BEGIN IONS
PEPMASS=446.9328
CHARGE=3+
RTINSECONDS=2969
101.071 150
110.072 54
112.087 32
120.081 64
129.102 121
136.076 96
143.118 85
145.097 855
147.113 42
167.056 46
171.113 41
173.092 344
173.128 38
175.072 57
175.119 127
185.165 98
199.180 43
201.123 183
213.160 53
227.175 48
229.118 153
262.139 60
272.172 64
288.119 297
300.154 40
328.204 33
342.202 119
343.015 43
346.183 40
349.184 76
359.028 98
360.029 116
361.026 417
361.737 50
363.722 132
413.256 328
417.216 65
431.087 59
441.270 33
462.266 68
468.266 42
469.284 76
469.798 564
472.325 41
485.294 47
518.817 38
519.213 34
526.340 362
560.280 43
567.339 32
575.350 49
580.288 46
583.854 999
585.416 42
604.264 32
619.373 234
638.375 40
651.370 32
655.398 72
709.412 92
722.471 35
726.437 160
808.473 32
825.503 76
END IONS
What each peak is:
mz,ion
112.087,imm(R-NH3)
143.118,int. VA-CO
145.097,a2
171.113,int. VA
173.092,b2
175.119,y1
185.165,int. LV-CO
199.180,int. IL-CO
201.123,int. DI-CO
213.160,int. LV
227.175,int. IL
229.118,int. DI
272.172,y2
288.119,b3
300.154,int. ADI
328.204,y6²⁺
342.202,int. DIL
363.722,y7²⁺
413.256,y8²⁺
441.270,int. DILV
468.266,y4-NH3
469.798,y9²⁺
485.294,y4
526.340,y10²⁺
567.339,y5-NH3
583.854,y11²⁺
619.373,y12²⁺
638.375,y6-NH3
655.398,y6
709.412,y7-NH3
726.437,y7
808.473,y8-NH3
825.503,y8
Candidate: TADILVAAVGRPR (confidence 99%)
Modified residues: none; Bond coverage: 10 of 12; Observed mass: 1337.777 Da

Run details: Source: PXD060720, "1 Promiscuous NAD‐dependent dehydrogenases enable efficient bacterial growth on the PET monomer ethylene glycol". Sample source (organism): Paracoccus denitrificans SD1. Sample details: material: cells. Protease used: trypsin. Acquired on Orbitrap Exploris 480 with HCD.